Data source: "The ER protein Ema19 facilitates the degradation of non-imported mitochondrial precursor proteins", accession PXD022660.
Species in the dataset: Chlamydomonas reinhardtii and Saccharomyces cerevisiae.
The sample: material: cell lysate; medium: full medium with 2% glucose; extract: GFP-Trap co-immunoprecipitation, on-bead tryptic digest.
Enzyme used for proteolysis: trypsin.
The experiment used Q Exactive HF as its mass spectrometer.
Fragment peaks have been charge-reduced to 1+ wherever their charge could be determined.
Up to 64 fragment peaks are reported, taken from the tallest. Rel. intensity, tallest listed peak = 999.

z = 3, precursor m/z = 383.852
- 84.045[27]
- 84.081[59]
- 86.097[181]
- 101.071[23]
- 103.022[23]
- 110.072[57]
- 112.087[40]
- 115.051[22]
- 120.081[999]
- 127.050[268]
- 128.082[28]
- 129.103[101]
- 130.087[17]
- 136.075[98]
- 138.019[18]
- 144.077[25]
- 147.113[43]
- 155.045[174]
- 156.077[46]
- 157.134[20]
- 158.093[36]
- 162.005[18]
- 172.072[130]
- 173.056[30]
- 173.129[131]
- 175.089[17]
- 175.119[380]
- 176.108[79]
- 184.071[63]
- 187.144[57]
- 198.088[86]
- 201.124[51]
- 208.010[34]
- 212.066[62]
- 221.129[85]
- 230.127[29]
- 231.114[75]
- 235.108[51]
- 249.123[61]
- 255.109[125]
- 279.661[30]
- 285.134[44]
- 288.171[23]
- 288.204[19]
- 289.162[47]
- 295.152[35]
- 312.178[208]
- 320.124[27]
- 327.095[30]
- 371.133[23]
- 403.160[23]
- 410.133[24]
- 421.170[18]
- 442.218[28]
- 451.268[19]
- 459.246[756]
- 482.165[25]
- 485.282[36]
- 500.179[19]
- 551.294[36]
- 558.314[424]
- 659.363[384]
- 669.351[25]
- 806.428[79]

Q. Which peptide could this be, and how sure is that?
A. GNGDFTVFHR [0.99]

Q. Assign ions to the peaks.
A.
y1	175.12
y2	312.18
y3	459.25
y3 2+	230.13
y4	558.31
y4 2+	279.66
y5	659.36
y6	806.43
b2	172.07
y1-NH3	158.09
y2-NH3	295.15
y3-NH3	442.22
b2-NH3	155.05
b3-NH3	212.07
b4-NH3	327.10
a2	144.08
internal-GD	173.06
internal-TV-CO	173.13
internal-TV	201.12
internal-FT-CO	221.13
internal-FT-H2O	231.11
internal-FT	249.12
internal-FH	285.13
internal-GDF	320.12
internal-GDFT	421.17
H immonium	110.07
R-NH3 immonium	112.09
F immonium	120.08

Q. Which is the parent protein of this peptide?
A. Pyruvate decarboxylase isozyme 2 (PDC5, P16467, Saccharomyces cerevisiae), residues 118 to 127; number of other genes with the same peptide: 3.

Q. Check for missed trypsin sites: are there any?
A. There are none.

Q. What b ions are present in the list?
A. b2.